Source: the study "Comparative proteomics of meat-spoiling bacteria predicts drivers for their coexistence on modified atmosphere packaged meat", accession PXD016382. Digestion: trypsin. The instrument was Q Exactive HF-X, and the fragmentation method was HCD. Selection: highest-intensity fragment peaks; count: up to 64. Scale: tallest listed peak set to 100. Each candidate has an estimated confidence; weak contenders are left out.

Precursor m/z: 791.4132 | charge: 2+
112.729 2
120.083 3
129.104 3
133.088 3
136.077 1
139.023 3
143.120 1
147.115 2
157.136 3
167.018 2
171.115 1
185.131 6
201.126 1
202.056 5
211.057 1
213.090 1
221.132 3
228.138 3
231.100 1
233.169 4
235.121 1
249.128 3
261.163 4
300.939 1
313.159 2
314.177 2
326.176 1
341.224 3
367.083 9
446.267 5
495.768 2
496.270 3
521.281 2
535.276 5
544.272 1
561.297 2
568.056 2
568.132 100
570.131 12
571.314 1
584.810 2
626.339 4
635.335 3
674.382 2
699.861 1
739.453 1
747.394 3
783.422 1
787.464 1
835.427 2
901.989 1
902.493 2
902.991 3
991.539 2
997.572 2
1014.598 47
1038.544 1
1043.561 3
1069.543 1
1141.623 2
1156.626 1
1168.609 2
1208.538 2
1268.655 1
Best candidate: IAETEKYPHVTFF 80%
Peak labels:
mz,ion
313.159,y2+ +FF
747.394,y6+
1038.544,y8+ +KY
1268.655,y10+ +TE
185.131,b2+ +IA
314.177,b3+ +E
544.272,b5+ +TE
835.427,b7+ +KY
1069.543,b9+ +PH
535.276,b9++
1168.609,b10+ +V
584.810,b10++
635.335,b11++ +T
626.339,b11-H2O++
699.861,b12-H2O++
157.136,a2+
120.083,immonium F
136.077,immonium Y